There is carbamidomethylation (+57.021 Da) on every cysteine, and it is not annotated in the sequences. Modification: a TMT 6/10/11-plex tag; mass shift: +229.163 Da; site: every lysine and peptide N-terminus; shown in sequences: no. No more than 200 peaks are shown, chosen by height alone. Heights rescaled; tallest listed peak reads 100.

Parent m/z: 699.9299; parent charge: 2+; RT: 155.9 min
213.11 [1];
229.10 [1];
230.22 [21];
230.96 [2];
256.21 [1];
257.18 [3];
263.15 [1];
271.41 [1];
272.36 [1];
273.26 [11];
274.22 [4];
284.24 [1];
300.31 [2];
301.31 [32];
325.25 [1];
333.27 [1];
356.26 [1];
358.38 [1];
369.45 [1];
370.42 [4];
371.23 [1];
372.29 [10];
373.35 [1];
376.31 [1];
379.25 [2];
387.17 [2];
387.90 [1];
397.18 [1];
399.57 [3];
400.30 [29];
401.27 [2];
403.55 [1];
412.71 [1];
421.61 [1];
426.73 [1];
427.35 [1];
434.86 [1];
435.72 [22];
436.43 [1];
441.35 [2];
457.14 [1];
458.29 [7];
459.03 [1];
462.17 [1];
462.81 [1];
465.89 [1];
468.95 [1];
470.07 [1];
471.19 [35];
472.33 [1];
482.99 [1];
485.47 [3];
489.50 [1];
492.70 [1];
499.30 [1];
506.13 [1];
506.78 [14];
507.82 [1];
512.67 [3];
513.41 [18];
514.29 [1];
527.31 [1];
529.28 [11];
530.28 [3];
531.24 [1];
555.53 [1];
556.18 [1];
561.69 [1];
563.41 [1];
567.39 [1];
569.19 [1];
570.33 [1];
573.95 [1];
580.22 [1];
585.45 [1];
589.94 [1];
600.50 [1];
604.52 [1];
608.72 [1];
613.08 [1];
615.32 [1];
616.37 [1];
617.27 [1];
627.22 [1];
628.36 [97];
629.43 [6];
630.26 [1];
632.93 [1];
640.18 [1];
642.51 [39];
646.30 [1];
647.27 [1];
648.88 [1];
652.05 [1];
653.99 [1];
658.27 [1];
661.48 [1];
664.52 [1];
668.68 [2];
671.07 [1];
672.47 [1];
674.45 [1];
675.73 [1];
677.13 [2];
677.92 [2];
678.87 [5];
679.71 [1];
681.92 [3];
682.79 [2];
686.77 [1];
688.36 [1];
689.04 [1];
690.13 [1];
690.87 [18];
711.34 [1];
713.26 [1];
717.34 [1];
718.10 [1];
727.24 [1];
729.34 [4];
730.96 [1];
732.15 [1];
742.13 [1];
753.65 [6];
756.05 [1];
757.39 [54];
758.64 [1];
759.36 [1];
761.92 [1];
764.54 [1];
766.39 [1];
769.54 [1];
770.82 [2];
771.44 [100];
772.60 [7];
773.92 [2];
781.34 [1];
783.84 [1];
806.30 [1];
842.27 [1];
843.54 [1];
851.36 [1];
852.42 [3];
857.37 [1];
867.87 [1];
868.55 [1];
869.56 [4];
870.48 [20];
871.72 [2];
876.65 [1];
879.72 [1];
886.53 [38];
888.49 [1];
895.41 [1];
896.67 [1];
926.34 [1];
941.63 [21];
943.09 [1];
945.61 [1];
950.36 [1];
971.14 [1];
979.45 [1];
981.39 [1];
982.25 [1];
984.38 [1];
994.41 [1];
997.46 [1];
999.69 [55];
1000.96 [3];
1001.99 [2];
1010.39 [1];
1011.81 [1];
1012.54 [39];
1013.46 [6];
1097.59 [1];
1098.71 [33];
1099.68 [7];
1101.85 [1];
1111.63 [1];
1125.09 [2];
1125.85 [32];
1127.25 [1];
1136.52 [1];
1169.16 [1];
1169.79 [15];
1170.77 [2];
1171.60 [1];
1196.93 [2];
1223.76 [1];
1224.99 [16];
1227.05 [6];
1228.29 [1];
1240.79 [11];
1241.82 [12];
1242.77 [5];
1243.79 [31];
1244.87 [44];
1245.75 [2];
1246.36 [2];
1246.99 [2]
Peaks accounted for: 387.17 y(3) | 458.29 y(4) | 529.28 y(5) | 642.51 y(6) | 771.44 y(7) | 886.53 y(8) | 999.69 y(9) | 1098.71 y(10) | 301.31 b(1) | 400.30 b(2) | 513.41 b(3) | 628.36 b(4) | 757.39 b(5) | 870.48 b(6) | 941.63 b(7) | 1012.54 b(8) | 1125.85 b(9) | 1224.99 b(10) | 257.18 y(2)-NH3 | 370.42 y(3)-NH3 | 441.35 y(4)-NH3 | 753.65 y(7)-H2O | 869.56 y(8)-NH3 | 852.42 b(6)-H2O | 273.26 a(1) | 372.29 a(2) | 485.47 a(3) | 690.87 precursor-H2O^2+ | 371.23 y(3)-NH3 isotope | 401.27 b(2) isotope | 514.29 b(3) isotope | 530.28 y(5) isotope | 629.43 b(4) isotope | 772.60 y(7) isotope | 1013.46 b(8) isotope | 1099.68 y(10) isotope
Top candidate: AVLDEIAALVR, 99%
Error: +0.5 ppm | Cleavages seen: 10 of 10 | Protein: DNA polymerase phi (PAPYR_5822, A0ABQ8UJM9) | Protein positions: 221-231 | Protein's organism: Paratrimastix pyriformis | Measured neutral mass: 1397.845 Da

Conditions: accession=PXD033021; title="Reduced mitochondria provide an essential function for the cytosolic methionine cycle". The sample is from Paratrimastix pyriformis. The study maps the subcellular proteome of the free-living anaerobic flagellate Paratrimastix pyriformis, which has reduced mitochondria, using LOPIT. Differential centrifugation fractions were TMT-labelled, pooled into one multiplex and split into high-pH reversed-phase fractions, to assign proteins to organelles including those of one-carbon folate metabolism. The sample: material: cells; tmt channels: differential centrifugation subcellular fractions (LOPIT). Proteins were digested with trypsin. The mass spectrometer used was Orbitrap Fusion, with CID as the fragmentation method. Low-resolution MS/MS; allow 0.5 m/z on fragment masses.